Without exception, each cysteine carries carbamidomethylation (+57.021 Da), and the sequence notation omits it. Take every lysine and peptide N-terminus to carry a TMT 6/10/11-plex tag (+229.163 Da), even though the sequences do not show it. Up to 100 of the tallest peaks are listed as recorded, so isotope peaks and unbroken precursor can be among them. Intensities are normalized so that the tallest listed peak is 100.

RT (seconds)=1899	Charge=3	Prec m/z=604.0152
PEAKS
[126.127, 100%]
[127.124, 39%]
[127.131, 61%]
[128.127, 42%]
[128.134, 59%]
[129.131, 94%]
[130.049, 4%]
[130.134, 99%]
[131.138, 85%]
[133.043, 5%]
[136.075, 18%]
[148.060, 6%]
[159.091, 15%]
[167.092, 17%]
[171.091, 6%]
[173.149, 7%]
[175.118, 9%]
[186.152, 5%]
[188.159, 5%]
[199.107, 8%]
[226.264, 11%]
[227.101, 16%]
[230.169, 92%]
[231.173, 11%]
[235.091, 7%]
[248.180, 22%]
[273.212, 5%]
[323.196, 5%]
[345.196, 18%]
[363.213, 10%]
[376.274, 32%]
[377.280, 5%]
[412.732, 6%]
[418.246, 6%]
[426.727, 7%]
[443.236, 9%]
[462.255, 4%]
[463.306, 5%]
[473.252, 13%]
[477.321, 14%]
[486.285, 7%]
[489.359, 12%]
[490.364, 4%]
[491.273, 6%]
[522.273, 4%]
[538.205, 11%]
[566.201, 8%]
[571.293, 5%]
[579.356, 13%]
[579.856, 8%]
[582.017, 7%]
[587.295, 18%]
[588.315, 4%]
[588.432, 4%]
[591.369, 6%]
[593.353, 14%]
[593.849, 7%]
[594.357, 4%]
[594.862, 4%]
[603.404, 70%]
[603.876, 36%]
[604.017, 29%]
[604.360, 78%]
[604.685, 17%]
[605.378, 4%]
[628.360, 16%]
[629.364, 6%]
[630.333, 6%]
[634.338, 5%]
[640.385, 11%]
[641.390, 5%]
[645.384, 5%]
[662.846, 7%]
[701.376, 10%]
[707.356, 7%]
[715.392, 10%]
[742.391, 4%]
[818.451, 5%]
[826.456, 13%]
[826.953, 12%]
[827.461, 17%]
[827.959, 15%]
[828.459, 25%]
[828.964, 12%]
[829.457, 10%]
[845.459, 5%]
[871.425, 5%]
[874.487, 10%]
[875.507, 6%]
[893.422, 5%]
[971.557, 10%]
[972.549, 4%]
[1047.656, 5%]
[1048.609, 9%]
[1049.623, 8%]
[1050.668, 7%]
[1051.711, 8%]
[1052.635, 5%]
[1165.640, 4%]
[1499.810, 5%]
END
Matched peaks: y1 +K at 376.27 | y3 +SQ at 591.37 | y5 +PW at 874.49 | y6 +P at 971.56 | y6^2 at 486.29 | y8 +PP at 1165.64 | b2 +ST at 418.25 | b4 +AR at 645.38 | b4^2 at 323.20 | b4-NH3 at 628.36 | b5-NH3^2 at 363.21 | precursor^3 at 604.02 | immonium W at 159.09 | intact tag at 230.17 | tag reporter at 126.13 | tag reporter at 127.12 | tag reporter at 127.13 | tag reporter at 128.13 | tag reporter at 128.13 | tag reporter at 129.13 | tag reporter at 130.13 | tag reporter at 131.14 | intact tag M+1 at 231.17 | y1 M+1 at 377.28 | b4-NH3 M+1 at 629.36
Top candidate: STARPPPPWSQK
Reliability: secure, 98%
Modifications: only the fixed ones; Calculated mass: 1809.0303 Da; Explained intensity: 51%; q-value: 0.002; Source protein: Protein SCO1 homolog, mitochondrial (SCO1, O75880); Residues: 68-79; Taxon: Homo sapiens; Measured neutral mass: 1809.024 Da; Stretches of unproven order: S1-T2, A3-R4, P8-W9, S10-Q11

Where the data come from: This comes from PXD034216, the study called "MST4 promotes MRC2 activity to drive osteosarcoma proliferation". The sample material stems from Homo sapiens. Conditions of this sample: strain: SaOS-2; material: osteosarcoma cells; tmt mix: MST4 overexpression and empty vector control, three replicates each. Proteolysis: trypsin. Instrument: Orbitrap Fusion; fragmentation: HCD.